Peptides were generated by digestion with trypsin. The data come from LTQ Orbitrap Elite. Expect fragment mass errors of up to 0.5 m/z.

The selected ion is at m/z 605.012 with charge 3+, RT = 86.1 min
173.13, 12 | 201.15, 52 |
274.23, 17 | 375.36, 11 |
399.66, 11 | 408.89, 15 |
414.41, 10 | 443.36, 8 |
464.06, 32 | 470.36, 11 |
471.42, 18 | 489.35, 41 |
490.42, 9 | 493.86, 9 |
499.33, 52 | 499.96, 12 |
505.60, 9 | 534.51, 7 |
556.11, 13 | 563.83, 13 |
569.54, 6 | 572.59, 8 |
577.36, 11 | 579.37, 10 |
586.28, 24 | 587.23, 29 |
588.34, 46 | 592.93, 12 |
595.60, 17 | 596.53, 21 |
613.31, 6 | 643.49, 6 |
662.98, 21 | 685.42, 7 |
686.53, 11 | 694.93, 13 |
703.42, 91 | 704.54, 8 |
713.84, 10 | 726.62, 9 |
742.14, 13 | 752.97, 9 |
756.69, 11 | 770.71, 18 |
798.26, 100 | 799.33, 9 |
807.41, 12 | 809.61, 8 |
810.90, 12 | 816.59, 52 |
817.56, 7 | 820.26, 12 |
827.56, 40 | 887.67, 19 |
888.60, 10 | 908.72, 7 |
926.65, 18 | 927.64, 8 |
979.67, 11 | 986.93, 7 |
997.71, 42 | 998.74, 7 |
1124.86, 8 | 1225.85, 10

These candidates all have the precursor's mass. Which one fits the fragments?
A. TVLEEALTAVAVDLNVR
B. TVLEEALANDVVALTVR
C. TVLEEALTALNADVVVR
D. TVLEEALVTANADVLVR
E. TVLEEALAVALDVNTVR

E fits best.

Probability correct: 90%
Ion assignments:
  173.13 a2
  201.15 b2
  274.23 y2
  375.36 y3
  408.89 y7(2+)
  414.41 b8(2+)
  443.36 b4
  464.06 b9(2+)
  471.42 y4-H2O
  489.35 y4
  490.42 y4 isotope
  493.86 y9(2+)
  499.33 b10(2+)
  556.11 b11(2+)
  586.28 y11(2+)
  588.34 y5
  643.49 b6
  662.98 b13(2+)
  685.42 y6-H2O
  703.42 y6
  704.54 y6 isotope
  770.71 b15(2+)
  798.26 y15-H2O(2+)
  807.41 y15(2+)
  809.61 b8-H2O
  816.59 y7
  817.56 y7 isotope
  820.26 b16(2+)
  827.56 b8
  887.67 y8
  888.60 y8 isotope
  908.72 b9-H2O
  926.65 b9
  927.64 b9 isotope
  979.67 b10-H2O
  997.71 b10
  998.74 b10 isotope
  1225.85 b12